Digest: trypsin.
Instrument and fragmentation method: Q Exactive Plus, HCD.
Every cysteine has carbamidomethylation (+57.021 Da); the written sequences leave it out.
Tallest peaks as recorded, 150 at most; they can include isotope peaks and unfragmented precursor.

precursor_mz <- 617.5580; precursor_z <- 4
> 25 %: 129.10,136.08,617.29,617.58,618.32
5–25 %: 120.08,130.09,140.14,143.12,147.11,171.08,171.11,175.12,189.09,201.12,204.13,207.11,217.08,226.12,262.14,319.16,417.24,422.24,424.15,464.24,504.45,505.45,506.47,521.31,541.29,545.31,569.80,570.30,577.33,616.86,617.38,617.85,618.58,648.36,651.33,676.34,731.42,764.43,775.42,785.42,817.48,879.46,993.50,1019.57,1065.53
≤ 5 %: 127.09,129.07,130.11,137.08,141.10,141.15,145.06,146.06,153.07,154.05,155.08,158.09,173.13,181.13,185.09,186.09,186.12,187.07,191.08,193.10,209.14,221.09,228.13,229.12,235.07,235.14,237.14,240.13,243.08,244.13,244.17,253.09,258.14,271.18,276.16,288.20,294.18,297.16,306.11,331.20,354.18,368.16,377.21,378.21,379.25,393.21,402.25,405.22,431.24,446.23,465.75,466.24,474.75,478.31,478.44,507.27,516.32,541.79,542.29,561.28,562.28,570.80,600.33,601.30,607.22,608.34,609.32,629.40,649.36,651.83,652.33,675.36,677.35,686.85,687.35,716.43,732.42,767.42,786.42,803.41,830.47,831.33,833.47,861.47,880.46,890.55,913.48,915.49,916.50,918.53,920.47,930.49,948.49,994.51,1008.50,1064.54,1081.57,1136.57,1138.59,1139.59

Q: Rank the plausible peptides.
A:
  KIHVYGYSM[Oxidation]AYGPAQHAISTEK (confidence 99%)

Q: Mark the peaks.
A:
  127.09 b3^3+
  129.10 y1-H2O
  130.09 y1-NH3
  130.11 y1-H2O isotope
  136.08 imm(Y)
  137.08 imm(Y) isotope
  147.11 y1
  226.12 internal GPA
  258.14 y2-H2O
  276.16 y2
  297.16 internal PAQ
  306.11 internal SM[Oxidation]A
  354.18 internal GPAQ
  377.21 y3
  379.25 b3
  393.21 y7^2+
  431.24 b7^2+
  446.23 y4-H2O
  464.24 y4
  465.75 b8-H2O^2+
  466.24 b8-H2O^2+ isotope
  474.75 b8^2+
  478.31 b4
  541.29 y10^2+
  541.79 y10^2+ isotope
  542.29 y10^2+ 2nd isotope
  561.28 y11-NH3^2+
  569.80 y11^2+
  570.30 y11^2+ isotope
  570.80 y11^2+ 2nd isotope
  577.33 y5
  648.36 y6
  649.36 y6 isotope
  651.33 y12^2+
  651.83 y12^2+ isotope
  652.33 y12^2+ 2nd isotope
  686.85 y13^2+
  687.35 y13^2+ isotope
  767.42 y7-H2O
  785.42 y7
  786.42 y7 isotope
  833.47 a7
  861.47 b7
  913.48 y8
  930.49 b8-H2O
  948.49 b8
  993.50 b18-H2O^2+
  1064.54 y10-NH3
  1081.57 y10
  1138.59 y11
  1139.59 y11 isotope

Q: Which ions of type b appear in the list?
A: b3, b4, b7 and b8.